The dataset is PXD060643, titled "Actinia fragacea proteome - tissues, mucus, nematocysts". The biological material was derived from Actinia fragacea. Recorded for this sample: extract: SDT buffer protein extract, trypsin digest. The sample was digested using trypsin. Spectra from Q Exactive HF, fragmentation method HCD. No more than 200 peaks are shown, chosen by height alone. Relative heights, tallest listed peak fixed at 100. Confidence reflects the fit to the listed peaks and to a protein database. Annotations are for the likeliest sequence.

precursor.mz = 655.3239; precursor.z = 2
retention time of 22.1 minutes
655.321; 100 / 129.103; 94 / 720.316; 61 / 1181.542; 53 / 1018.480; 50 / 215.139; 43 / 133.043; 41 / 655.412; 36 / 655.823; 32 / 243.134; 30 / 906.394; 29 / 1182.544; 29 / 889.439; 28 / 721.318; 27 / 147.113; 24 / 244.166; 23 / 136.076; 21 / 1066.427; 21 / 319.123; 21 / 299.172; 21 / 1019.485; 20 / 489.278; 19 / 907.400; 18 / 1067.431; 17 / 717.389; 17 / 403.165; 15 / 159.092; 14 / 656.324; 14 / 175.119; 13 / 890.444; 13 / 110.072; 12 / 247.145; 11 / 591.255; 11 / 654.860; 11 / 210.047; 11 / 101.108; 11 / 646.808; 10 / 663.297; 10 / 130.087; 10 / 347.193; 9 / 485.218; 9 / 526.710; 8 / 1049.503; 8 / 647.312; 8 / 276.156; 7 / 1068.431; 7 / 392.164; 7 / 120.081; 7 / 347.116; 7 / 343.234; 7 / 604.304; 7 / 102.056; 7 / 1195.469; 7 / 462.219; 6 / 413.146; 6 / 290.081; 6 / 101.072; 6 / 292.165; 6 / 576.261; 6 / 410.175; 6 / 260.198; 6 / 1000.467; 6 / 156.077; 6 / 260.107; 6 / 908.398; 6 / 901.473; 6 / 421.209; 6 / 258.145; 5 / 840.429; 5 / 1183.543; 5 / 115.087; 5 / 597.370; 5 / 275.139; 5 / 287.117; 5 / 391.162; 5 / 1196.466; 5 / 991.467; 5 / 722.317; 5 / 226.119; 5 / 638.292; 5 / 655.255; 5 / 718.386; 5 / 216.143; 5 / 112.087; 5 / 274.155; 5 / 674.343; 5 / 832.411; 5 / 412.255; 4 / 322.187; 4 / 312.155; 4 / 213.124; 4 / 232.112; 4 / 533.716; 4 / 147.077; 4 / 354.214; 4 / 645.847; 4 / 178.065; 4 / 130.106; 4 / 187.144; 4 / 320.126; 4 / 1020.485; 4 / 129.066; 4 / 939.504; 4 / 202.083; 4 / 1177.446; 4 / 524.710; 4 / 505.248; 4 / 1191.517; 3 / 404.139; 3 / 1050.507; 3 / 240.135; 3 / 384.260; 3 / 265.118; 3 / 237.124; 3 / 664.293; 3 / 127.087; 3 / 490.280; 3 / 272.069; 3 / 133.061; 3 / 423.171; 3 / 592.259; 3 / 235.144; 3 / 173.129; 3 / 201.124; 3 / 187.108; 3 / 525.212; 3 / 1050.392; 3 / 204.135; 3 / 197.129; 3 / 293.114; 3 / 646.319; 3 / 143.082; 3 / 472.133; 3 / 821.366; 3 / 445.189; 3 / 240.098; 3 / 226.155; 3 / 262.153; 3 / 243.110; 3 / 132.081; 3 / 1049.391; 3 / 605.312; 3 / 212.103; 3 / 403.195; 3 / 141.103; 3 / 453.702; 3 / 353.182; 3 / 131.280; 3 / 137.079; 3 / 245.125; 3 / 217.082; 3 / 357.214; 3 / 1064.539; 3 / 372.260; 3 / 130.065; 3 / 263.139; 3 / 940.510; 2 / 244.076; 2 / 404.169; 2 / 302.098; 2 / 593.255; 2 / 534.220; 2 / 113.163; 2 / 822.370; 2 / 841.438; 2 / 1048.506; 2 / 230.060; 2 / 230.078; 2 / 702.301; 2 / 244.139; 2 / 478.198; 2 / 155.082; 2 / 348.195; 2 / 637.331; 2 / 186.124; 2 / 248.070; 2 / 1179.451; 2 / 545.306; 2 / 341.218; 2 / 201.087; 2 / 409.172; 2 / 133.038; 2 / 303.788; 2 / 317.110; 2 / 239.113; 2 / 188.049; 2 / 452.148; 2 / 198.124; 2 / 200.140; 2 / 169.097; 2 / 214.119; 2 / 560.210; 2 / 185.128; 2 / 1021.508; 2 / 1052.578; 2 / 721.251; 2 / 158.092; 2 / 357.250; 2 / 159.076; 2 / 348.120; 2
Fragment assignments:
175.119 y1
262.153 y2
489.278 y4
604.304 y5
717.389 y6
832.411 y7
889.439 y8
1018.480 y9
1181.542 y10
292.165 b2
421.209 b3
593.255 b5
821.366 b7
158.092 y1-NH3
244.139 y2-H2O
245.125 y2-NH3
1000.467 y9-H2O
274.155 b2-H2O
275.139 b2-NH3
403.195 b3-H2O
101.108 a1
646.319 prec-H2O^2
646.808 prec-NH3^2
655.321 prec^2
302.098 EGD internal
102.056 E immonium
112.087 R-NH3 immonium
136.076 Y immonium
137.079 Y immonium M+1
490.280 y4 M+1
605.312 y5 M+1
647.312 prec-NH3^2 M+1
655.823 prec^2 M+1
656.324 prec^2 M+2
718.386 y6 M+1
822.370 b7 M+1
890.444 y8 M+1
1019.485 y9 M+1
1020.485 y9 M+2
1182.544 y10 M+1
1183.543 y10 M+2
Likeliest peptide: KYEGDLDNLSR - 99%
Modified residues: none | Elemental formula: C55H88N16O21 | Monoisotopic mass: 1308.6310 Da | Precursor error: +1.7 ppm | Backbone bonds with an ion: 9 of 10 | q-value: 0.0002 | Neutral mass: 1308.633 Da | Residues the ladder does not order: N8-L9
Probable co-eluting peptide: IEC(cam)WGSNDAEK, 2+, precursor 654.78. Ions: y1 147.113, b2 243.134, y2 276.156, y3 347.193, b3 403.165, y4 462.219, y5 576.261, y6 663.297, y7 720.316, y8 906.394, y9 1066.427, y10 1195.469